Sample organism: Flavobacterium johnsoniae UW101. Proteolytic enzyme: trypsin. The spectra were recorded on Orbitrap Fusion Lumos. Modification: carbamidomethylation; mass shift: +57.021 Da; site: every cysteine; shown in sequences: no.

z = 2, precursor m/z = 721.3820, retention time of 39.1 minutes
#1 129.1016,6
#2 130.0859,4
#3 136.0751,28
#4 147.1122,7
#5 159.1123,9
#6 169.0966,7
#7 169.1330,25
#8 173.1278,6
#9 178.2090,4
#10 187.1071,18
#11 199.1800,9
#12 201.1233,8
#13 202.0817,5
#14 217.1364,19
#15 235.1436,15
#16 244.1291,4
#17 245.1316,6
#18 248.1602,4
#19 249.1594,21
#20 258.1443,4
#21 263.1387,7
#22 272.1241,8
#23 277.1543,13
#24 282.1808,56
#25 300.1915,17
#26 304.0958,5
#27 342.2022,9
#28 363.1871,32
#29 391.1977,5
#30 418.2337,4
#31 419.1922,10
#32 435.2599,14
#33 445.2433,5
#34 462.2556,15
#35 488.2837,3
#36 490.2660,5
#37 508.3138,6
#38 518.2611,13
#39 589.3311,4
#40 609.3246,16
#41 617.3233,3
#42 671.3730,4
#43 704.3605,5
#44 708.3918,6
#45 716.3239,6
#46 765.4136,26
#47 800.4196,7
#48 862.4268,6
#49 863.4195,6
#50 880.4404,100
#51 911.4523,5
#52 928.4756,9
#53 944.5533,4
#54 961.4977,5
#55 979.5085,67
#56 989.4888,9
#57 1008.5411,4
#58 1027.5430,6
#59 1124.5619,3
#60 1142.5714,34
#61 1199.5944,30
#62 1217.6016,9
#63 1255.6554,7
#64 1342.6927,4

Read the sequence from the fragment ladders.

Charge 2+ and m/z 721.3820 put the neutral mass of the precursor at 1440.749 Da.

For the y series, read from the C-terminus and start from water plus a proton (19.018):
y1 147.1122: +128.0944 = K
y3 363.1871: +216.0749 = a mass that would fit D + T, or E + S
y4 462.2556: +99.0685 = V
y5 609.3246: +147.0690 = F
y6 708.3918: +99.0672 = V
y7 765.4136: +57.0218 = G
y8 880.4404: +115.0268 = tentatively D
y9 979.5085: +99.0681 = V
y10 1142.5714: +163.0629 = Y
y11 1255.6554: +113.0840 = L/I
y12 1342.6927: +87.0373 = S
Remainder from the last y ion to MH+: 99.06 = V

b series read N-terminus first; origin at a proton (1.007):
b2 187.1071: +186.0998 = a mass that would fit S + V
b3 300.1915: +113.0844 = L/I

Together the steps give VSLYV[115.0268]GVFV[216.0749]K, with each open stretch written as its mass. L = Leu or Ile.

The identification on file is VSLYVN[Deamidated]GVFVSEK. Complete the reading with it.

N[Deamidated] weighs 115.027, for the gap of 115.0268.
SE weighs 216.075, for the gap of 216.0749.
Whole peptide: calculated 1440.750 Da, measured 1440.749.

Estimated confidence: 0.99
Ion assignments: 147.1122 -> y1, 363.1871 -> y3, 462.2556 -> y4, 609.3246 -> y5, 708.3918 -> y6, 765.4136 -> y7, 880.4404 -> y8, 979.5085 -> y9, 1142.5714 -> y10, 1255.6554 -> y11, 1342.6927 -> y12, 187.1071 -> b2, 300.1915 -> b3, 129.1016 -> y1-H2O, 130.0859 -> y1-NH3, 258.1443 -> y2-H2O, 862.4268 -> y8-H2O, 863.4195 -> y8-NH3, 961.4977 -> y9-H2O, 1124.5619 -> y10-H2O, 169.0966 -> b2-H2O, 282.1808 -> b3-H2O, 445.2433 -> b4-H2O, 159.1123 -> a2, 173.1278 -> int SL-CO, 201.1233 -> int SL, 235.1436 -> int YV-CO, 249.1594 -> int LY-CO, 263.1387 -> int YV, 272.1241 -> int VN[Deamidated]G, 277.1543 -> int LY, 419.1922 -> int N[Deamidated]GVF, 136.0751 -> immonium Y